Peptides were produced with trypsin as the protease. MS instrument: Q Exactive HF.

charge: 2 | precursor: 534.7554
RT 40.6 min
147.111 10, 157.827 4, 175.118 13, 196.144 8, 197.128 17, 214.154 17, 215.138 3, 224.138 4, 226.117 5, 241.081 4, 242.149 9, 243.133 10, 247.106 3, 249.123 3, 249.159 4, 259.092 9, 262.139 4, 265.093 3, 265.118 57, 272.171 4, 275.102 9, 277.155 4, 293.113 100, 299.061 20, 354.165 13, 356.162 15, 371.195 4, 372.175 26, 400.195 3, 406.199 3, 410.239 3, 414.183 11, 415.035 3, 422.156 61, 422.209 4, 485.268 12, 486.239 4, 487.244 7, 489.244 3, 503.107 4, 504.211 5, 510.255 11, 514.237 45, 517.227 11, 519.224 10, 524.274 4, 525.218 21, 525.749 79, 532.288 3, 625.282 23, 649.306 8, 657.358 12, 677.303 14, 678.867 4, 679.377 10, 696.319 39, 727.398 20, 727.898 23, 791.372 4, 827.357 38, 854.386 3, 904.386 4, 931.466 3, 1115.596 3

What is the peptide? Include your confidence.
- QLMADTFDK [0.99]

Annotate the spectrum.
147.111: y1, 262.139: y2, 510.255: y4, 625.282: y5, 696.319: y6, 827.357: y7, 414.183: y7++, 242.149: b2, 224.138: b2-H2O, 356.162: b3-NH3, 904.386: b8-H2O, 214.154: a2, 525.749: parent-H2O++
Another precursor seems to contribute: RDQNYPGAIAIHHPNVAEK, 4+, precursor 533.28. Ions: 400.195: b3, 514.237: b4, 657.358: y6, 677.303: b5, 931.466: y8, 1115.596: y10